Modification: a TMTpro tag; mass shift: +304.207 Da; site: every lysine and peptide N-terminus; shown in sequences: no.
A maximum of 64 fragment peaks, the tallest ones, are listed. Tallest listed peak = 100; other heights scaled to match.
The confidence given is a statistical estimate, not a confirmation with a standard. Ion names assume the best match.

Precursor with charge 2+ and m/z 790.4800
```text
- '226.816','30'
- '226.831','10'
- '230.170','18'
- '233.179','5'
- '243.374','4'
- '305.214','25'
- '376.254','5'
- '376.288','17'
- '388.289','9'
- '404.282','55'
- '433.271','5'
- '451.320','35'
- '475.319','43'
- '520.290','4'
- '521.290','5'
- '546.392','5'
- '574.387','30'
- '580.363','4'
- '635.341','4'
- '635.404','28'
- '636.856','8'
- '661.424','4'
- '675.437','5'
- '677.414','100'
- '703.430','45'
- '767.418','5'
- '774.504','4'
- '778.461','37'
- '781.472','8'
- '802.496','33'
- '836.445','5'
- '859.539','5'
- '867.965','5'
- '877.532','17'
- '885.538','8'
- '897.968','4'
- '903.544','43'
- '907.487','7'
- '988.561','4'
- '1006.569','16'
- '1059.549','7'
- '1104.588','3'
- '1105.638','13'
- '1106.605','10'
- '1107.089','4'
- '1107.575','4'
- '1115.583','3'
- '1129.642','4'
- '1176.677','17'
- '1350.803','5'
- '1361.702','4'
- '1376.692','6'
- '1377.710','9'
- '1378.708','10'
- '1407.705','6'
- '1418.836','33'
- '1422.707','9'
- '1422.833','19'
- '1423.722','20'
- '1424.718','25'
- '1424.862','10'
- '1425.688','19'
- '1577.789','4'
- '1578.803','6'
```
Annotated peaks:
| m/z | ion |
|---|---|
| 451.320 | y1 |
| 580.363 | y2 |
| 677.414 | y3 |
| 778.461 | y4 |
| 877.532 | y5 |
| 1006.569 | y6 |
| 1105.638 | y7 |
| 1176.677 | y8 |
| 404.282 | b1 |
| 475.319 | b2 |
| 574.387 | b3 |
| 703.430 | b4 |
| 802.496 | b5 |
| 903.544 | b6 |
| 1129.642 | b8 |
| 988.561 | y6-H2O |
| 885.538 | b6-H2O |
| 376.288 | a1 |
| 546.392 | a3 |
| 675.437 | a4 |
| 774.504 | a5 |
| 781.472 | precursor-H2O(2+) |
| 305.214 | whole tag |
Candidate: VAVEVTPEK [99%]
Chemical formula: C59[13C]14H124N12[15N]4O21; Theoretical neutral mass: 1578.9478 Da; Mass error: -1.5 ppm; Explained intensity: 60%; Backbone bonds with an ion: 8 of 8; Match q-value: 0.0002; From protein: Ribonuclease R (vacB, Q6MQN7); Residues: 47-55; Organism: Bdellovibrio bacteriovorus; Precursor neutral mass: 1578.945 Da; Order taken from the database: none

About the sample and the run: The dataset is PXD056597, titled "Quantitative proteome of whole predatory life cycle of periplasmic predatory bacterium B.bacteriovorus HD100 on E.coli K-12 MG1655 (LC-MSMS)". Species sampled: Bdellovibrio bacteriovorus HD100. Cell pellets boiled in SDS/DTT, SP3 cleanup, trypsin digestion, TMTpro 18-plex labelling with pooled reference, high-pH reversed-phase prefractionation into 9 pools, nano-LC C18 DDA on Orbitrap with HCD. Conditions of this sample: strain: HD100 and K-12 MG1655; material: cell pellet; genotype: wild type; medium: Ca/HEPES buffer. Proteolysis: trypsin. Measurements were performed with Orbitrap Fusion Lumos as the instrument.